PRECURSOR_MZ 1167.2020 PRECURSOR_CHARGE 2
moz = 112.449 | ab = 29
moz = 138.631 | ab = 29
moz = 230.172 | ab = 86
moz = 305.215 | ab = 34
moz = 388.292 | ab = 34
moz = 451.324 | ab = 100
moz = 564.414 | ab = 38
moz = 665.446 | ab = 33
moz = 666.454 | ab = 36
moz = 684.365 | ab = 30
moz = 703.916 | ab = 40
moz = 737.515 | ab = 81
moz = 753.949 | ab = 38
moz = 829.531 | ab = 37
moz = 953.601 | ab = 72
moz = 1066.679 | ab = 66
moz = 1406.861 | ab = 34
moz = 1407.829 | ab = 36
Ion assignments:
451.324: y1 +K[+304.2071]
564.414: y2 +I
665.446: y3 +T
737.515: b1 +[+304.2071]-K[+304.2071]
953.601: b3 +SE
1066.679: b4 +L
703.916: b7²⁺ +PQD
305.215: cleaved tag
What it could be:
1. [+304.2071]-K[+304.2071]SELPQDVYTIK[+304.2071], 99%
PTMs: a TMTpro tag on the N-terminus, a TMTpro tag on K1 and a TMTpro tag on K12; Precursor mass error: +3.0 ppm; Backbone bonds with an ion: 7 of 11; Species: Mus musculus

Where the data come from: The sample was prepared from Mus musculus. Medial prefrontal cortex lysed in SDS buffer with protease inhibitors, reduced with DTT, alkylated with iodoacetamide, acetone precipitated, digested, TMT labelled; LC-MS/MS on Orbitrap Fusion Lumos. Sample conditions: material: medial prefrontal cortex. The peptides result from digestion with trypsin. Instrument of acquisition: Orbitrap Fusion Lumos.